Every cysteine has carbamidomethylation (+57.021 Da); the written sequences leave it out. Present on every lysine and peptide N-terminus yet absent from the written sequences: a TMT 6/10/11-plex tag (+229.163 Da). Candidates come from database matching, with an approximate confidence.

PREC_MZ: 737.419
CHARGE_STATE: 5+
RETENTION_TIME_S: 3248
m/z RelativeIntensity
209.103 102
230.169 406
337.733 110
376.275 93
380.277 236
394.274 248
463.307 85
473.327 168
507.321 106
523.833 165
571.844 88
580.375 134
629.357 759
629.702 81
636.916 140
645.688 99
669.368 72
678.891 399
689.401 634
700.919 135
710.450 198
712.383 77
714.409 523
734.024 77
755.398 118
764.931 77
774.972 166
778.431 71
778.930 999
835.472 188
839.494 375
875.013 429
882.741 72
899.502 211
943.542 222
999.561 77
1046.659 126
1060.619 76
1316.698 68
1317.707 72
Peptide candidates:
1. KSLPEEDVAEIQHAEEFLIKPESK (confidence 0.98)
Calculated monoisotopic mass: 3682.0641 Da
Share of listed intensity explained: 86%
Precursor neutral mass: 3682.059 Da
Assigned peaks:
209.103	int HA
230.169	whole tag
337.733	b2^2
376.275	y1
394.274	b3^2
463.307	y2
507.321	b5^2
523.833	y5^2
571.844	b6^2
580.375	y6^2
629.357	b7^2
636.916	y7^2
645.688	b13^3
669.368	b14^3
678.891	b8^2
689.401	y4
710.450	y8^2
712.383	b15^3
714.409	b9^2
755.398	b16^3
774.972	y9^2
778.930	b10^2
835.472	b11^2
839.494	y10^2
875.013	y11^2
899.502	b12^2
943.542	y12^2
1046.659	y5

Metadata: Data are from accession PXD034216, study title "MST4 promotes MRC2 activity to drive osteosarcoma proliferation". Derived from Homo sapiens. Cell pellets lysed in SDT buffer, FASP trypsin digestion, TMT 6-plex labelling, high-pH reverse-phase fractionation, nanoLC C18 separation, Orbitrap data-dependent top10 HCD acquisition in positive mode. Sample conditions: strain: SaOS-2; material: osteosarcoma cells; tmt mix: MST4 overexpression and empty vector control, three replicates each. The peptides result from digestion with trypsin. Fragmentation was carried out by HCD, with Orbitrap Fusion as the instrument.